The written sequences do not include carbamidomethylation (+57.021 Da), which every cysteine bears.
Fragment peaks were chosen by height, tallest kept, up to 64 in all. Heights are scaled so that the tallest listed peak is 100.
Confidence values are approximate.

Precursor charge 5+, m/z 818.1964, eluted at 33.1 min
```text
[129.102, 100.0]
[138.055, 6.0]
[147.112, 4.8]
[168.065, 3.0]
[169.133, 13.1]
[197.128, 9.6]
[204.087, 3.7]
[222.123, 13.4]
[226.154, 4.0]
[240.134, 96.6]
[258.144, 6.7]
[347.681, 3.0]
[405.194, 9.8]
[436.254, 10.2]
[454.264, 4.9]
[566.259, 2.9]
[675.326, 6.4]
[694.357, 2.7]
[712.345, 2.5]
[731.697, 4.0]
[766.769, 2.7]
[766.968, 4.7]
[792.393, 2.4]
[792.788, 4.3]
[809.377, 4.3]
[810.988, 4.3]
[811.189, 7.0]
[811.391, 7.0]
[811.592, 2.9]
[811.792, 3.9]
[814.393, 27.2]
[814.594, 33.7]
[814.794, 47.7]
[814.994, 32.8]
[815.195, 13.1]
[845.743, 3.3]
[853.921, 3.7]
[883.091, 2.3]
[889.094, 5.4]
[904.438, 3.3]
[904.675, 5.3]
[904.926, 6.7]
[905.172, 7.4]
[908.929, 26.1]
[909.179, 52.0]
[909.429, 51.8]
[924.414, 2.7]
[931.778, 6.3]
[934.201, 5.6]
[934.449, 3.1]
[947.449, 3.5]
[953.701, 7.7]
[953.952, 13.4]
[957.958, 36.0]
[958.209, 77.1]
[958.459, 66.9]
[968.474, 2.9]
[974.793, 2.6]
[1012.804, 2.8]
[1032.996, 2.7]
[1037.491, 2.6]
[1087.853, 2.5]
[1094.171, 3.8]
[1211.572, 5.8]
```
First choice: EKPVPKQNENEEENLDKEQTGNLKQELDDKSATCK at M+1
Probability: 0.80
Runners-up: -
Measured neutral mass: 4085.946 Da (M+1 peak)
Identified fragments: y1-H2O = 129.102 | y1 = 147.112 | b2-H2O = 240.134 | b2 = 258.144 | y6++ = 347.681 | y7++ = 405.194 | b4-H2O = 436.254 | b4 = 454.264 | y5 = 566.259 | y6 = 694.357 | y19+++ = 731.697 | y7 = 809.377 | p-H2O^5 = 814.393 | p-NH3^5 = 814.594 | p-NH3^5 iso1 = 814.794 | p-NH3^5 iso2 = 814.994 | p-NH3^5 iso3 = 815.195 | y22+++ = 845.743 | y15++ = 853.921 | y16++ = 904.438 | y8 = 924.414 | y24+++ = 931.778 | b16++ = 947.449 | y17++ = 968.474 | y25+++ = 974.793 | y26+++ = 1012.804 | y18++ = 1032.996 | y9 = 1037.491 | y31+++ = 1211.572

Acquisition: organism=Homo sapiens. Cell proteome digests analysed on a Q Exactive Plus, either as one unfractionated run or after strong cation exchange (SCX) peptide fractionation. Experimental condition: method: strong cation exchange fractionation; extract: strong cation exchange peptide fraction; fraction: SCX fraction 5. The sample was digested using trypsin. Acquired with HCD fragmentation.